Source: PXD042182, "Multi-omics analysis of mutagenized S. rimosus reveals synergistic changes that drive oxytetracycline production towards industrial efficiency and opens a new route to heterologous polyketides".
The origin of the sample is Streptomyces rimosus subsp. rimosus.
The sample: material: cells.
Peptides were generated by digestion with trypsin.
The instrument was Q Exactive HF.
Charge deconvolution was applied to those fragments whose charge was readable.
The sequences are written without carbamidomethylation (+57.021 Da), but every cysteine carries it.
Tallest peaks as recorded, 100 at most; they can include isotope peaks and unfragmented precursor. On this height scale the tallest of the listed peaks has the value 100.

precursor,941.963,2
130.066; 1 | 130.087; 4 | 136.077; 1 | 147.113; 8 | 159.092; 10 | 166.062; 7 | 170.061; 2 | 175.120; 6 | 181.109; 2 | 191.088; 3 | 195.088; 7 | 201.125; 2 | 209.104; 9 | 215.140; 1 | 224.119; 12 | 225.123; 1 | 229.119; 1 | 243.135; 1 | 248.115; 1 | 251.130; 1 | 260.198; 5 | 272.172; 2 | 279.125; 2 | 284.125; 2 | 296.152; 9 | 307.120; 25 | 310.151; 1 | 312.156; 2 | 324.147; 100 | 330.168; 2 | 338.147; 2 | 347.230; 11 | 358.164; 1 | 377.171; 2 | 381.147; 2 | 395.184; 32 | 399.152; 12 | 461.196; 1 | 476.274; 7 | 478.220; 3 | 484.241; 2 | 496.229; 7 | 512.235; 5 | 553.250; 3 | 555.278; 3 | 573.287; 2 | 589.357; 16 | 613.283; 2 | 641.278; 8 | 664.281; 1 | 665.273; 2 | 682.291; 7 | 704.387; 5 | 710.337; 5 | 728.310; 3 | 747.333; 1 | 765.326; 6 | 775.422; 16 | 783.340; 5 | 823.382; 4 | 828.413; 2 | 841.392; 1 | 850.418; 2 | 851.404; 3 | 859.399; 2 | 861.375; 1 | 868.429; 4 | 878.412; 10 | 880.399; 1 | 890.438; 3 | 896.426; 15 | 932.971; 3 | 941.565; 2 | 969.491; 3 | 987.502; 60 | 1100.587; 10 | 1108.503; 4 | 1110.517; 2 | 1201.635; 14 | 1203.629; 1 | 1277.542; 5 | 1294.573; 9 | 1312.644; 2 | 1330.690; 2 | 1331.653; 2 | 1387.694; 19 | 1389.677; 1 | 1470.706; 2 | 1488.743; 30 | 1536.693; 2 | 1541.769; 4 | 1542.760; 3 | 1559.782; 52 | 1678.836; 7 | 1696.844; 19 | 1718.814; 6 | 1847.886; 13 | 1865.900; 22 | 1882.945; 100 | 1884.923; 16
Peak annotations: 147.113: y1 | 260.198: y2 | 347.230: y3 | 476.274: y4 | 589.357: y5 | 704.387: y6 | 775.422: y7 | 890.438: y8 | 987.502: y9 | 1100.587: y10 | 1201.635: y11 | 1330.690: y12 | 1387.694: y13 | 1488.743: y14 | 1559.782: y15 | 1696.844: y16 | 324.147: b2 | 395.184: b3 | 496.229: b4 | 553.250: b5 | 682.291: b6 | 783.340: b7 | 896.426: b8 | 1108.503: b10 | 1294.573: b12 | 1536.693: b14 | 130.087: y1-NH3 | 969.491: y9-H2O | 1541.769: y15-H2O | 1678.836: y16-H2O | 377.171: b3-H2O | 478.220: b4-H2O | 664.281: b6-H2O | 765.326: b7-H2O | 878.412: b8-H2O | 1718.814: b16-H2O | 296.152: a2 | 868.429: a8 | 932.971: prec-H2O^2 | 181.109: int HA-CO | 201.125: int SL | 209.104: int HA | 215.140: int TL | 225.123: int LE-H2O | 229.119: int DL | 243.135: int LE | 284.125: int PDA | 310.151: int HAT | 312.156: int LES-H2O | 330.168: int LES | 358.164: int DLE | 399.152: int PDAD | 512.235: int PDADL | 641.278: int PDADLE | 159.092: immonium W | 1542.760: y15-H2O isotope
Possible peptides:
- WHATGETLPDADLESLK [99%]
Modified residues: none | Chemical formula: C83H127N21O29 | Calculated mass: 1881.9109 Da | Matched intensity: 68% | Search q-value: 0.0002 | From protein: 3-isopropylmalate dehydrogenase (leuB, A0ABY3Z2S9) | Organism: Streptomyces rimosus | Residues whose order the peaks leave open: none